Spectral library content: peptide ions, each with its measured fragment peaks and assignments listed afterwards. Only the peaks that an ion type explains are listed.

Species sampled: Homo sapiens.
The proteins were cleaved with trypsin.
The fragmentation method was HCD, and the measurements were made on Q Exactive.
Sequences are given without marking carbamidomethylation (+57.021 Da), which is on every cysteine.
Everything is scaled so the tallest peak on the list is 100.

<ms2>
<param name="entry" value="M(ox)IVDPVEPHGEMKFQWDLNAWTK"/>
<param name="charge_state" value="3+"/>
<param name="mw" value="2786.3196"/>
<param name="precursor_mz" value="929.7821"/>
<mass_to_charge>197.1283 233.1314 248.1608 261.1262 296.1968 312.1554 326.1700 332.1989 360.1945 411.2225 434.2388 441.1967 475.2216 505.2762 619.3193 732.4007 784.3892 800.3890 847.4299 877.4176 908.4452 994.4772 1033.5055 1050.4893 1058.9971 1148.5469 1157.0613 1161.5698 1214.5786 1255.5966 1308.6351</mass_to_charge>
<h>10 100 9 50 7 4 9 5 39 11 10 6 24 7 6 12 4 5 8 4 5 36 14 6 6 7 58 6 31 4 10</h>
<ion>"b2-CH4SO" "a2" "y2" "b2" "b3-CH4SO" "internal-VDP" "internal-PVE" "a3" "b3" "b4-CH4SO" "y3" "internal-DPVE" "b4" "y4" "y5" "y6" "y12(2+)" "b7" "y7" "y14(2+)" "precursor-CH4SO(3+)" "y16(2+)" "y8" "y17-NH3(2+)" "y17(2+)" "y19-NH3(2+)" "y19(2+)" "y9" "y20(2+)" "y21-NH3(2+)" "y10"</ion>
</ms2>
Probability: 99%

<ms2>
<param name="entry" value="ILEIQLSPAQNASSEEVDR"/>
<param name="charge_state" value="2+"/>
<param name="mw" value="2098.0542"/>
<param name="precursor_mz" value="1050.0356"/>
<mass_to_charge>175.1189 199.1803 227.1751 242.1497 243.1331 290.1455 353.1819 355.2331 356.2171 371.1925 389.2134 441.3066 469.3020 484.2774 518.2578 580.3304 597.3596 651.7991 710.4439 734.3342 779.4606 797.4761 821.3613 872.4243 892.3959 1006.4428 1134.5104 1285.5748 1302.5929 1389.6245 1502.7037 1613.7502 1630.7643</mass_to_charge>
<h>11 10 13 10 6 4 5 6 32 7 3 5 12 13 5 4 25 5 17 5 5 10 8 4 6 8 6 5 100 76 30 3 17</h>
<ion>"y1" "a2" "b2" "internal-IQ" "internal-LE" "y2" "internal-EIQ-H2O" "internal-IQL" "b3" "internal-EIQ" "y3" "a4" "b4" "internal-LEIQ" "y4" "b5-NH3" "b5" "y12(2+)" "b6" "y6" "b7-H2O" "b7" "y7" "y16(2+)" "y8" "y9" "y10" "y12-NH3" "y12" "y13" "y14" "y15-NH3" "y15"</ion>
</ms2>
Probability: 99%

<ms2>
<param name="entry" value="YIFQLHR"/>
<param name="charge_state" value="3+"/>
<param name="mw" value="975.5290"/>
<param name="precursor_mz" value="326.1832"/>
<mass_to_charge>84.0449 86.0969 101.0712 110.0715 112.0870 120.0809 136.0756 175.1188 249.1595 268.6503 276.1341 277.1637 295.1509 312.1769 350.6974 425.2614 535.3092 536.2947 553.3202 683.3625 700.3868</mass_to_charge>
<h>3 100 6 2 1 29 58 13 9 5 7 2 1 11 15 25 2 6 35 2 13</h>
<ion>"imm Q-NH3" "imm L/I" "imm Q" "imm H" "imm R-NH3" "imm F" "imm Y" "y1" "a2" "y4-NH3(2+)" "internal-FQ" "y4(2+)" "y2-NH3" "y2" "y5(2+)" "y3" "y4-H2O" "y4-NH3" "y4" "y5-NH3" "y5"</ion>
</ms2>
Probability: 98%